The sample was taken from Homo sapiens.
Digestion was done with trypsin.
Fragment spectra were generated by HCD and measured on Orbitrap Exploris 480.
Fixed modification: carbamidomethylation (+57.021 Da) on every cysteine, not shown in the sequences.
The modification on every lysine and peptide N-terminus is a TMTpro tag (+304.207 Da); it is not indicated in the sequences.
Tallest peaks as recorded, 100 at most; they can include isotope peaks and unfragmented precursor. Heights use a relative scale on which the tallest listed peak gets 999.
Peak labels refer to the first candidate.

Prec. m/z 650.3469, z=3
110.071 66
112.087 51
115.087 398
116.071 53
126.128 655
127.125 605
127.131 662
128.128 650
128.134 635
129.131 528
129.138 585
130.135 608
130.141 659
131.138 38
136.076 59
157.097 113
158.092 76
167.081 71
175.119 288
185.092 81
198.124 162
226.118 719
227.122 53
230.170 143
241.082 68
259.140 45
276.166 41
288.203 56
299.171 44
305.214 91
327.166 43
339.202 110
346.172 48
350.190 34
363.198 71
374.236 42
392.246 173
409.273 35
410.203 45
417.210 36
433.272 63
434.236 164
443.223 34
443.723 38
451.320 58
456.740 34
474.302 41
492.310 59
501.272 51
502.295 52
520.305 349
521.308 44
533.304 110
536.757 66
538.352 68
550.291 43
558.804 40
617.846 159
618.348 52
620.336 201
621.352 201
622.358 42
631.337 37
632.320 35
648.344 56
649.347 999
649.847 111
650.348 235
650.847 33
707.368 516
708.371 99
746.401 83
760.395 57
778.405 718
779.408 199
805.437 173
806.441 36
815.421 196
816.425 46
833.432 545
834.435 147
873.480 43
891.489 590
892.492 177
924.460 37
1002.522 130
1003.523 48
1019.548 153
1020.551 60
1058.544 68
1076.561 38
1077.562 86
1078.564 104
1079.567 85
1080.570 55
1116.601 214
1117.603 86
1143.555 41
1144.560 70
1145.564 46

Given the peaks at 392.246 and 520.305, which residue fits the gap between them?
Taking the difference yields 128.059, in agreement with glutamine (Q), residue mass 128.059.

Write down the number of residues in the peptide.
The peptide has 16 residues.

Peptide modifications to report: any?
Nope.

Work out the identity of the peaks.
226.118 internal PQ
778.405 y8
127.131 reporter
130.141 reporter
126.128 reporter
128.128 reporter
128.134 reporter
130.135 reporter
127.125 reporter
891.489 y9
129.138 reporter
833.432 b5
129.131 reporter
707.368 y7
520.305 b2
175.119 y1
650.348 prec³⁺
1116.601 y11
621.352 a3
620.336 y6
779.408 y8 isotope
815.421 b5-H2O
892.492 y9 isotope
392.246 b1
805.437 a5
434.236 y4
198.124 internal PQ-CO
1019.548 y10
834.435 b5 isotope
1002.522 y10-NH3
157.097 internal PS-CO
339.202 internal PQL
533.304 y5
708.371 y7 isotope
305.214 intact tag
1117.603 y11 isotope
746.401 b4
185.092 internal PS
158.092 y1-NH3
167.081 internal PS-H2O
363.198 y3
1058.544 b7
1020.551 y10 isotope
492.310 a2
760.395 y8-H2O
227.122 internal PQ isotope
502.295 b2-H2O
112.087 immonium R-NH3
501.272 y10-H2O²⁺
346.172 y3-NH3
1003.523 y10-NH3 isotope
816.425 b5-H2O isotope
410.203 internal PSPQ
259.140 y2-NH3
521.308 b2 isotope
873.480 y9-H2O
550.291 y11-NH3²⁺
622.358 a3 isotope
276.166 y2
558.804 y11²⁺
131.138 reporter
631.337 b3-H2O
417.210 y4-NH3
806.441 a5 isotope
632.320 b3-NH3

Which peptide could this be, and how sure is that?
  SQEPSPQLASSVASTR 0.99